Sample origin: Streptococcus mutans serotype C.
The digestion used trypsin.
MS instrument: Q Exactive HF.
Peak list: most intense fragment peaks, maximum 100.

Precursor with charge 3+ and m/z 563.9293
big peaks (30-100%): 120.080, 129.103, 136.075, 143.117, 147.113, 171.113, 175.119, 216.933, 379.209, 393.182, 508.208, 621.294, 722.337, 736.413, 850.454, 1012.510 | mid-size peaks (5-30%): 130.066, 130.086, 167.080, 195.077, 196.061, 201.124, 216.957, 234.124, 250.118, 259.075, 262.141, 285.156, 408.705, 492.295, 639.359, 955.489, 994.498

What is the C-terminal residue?
Lysine (K).

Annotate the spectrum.
- 147.113: y1 +K
- 262.141: y2 +D
- 393.182: y3 +M
- 508.208: y4 +D
- 621.294: y5 +I
- 722.337: y6 +T
- 171.113: b2 +GI
- 285.156: b3 +N
- 129.103: y1-H2O
- 130.086: y1-NH3
- 143.117: a2
- 120.080: F immonium
- 136.075: Y immonium

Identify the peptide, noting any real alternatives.
GINFASTNYTIDMDK
How sure: 0.99
Looks chimeric with: EM(+15.99)NPFLGFR, 2+, precursor 563.77. Ions: y1 175.119, y3 379.209, y4 492.295, y5 639.359, y6 736.413, y7 850.454